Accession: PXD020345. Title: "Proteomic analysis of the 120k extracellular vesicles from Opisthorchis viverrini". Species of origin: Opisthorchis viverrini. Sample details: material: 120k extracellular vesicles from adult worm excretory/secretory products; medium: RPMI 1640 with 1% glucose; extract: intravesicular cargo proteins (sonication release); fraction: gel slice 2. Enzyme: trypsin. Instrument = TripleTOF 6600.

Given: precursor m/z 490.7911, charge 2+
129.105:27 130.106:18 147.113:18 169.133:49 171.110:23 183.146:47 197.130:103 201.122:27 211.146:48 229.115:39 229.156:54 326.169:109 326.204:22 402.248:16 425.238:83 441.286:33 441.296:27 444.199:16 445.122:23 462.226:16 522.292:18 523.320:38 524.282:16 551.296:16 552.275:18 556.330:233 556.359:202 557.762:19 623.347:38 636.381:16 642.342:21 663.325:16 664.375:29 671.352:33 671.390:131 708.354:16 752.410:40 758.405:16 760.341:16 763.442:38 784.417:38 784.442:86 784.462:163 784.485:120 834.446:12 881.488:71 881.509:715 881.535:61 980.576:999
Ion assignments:
m/z 129.105: y(1)-H2O
m/z 147.113: y(1)
m/z 169.133: a(2)
m/z 197.130: b(2)
m/z 201.122: y(2)-NH3
m/z 326.169: int. PLD
m/z 425.238: b(4)
m/z 522.292: b(5)
m/z 556.359: y(6)
m/z 671.390: y(7)
m/z 763.442: b(8)
m/z 784.462: y(8)
m/z 881.509: y(9)
m/z 980.576: parent
Proposed sequence: VPLDPGALAK (99%)
Calculated mass: 979.5702 Da
Mass error: -2.6 ppm
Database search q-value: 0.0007
Observed mass: 979.568 Da
Order not fixed by the main ion series: G6-L8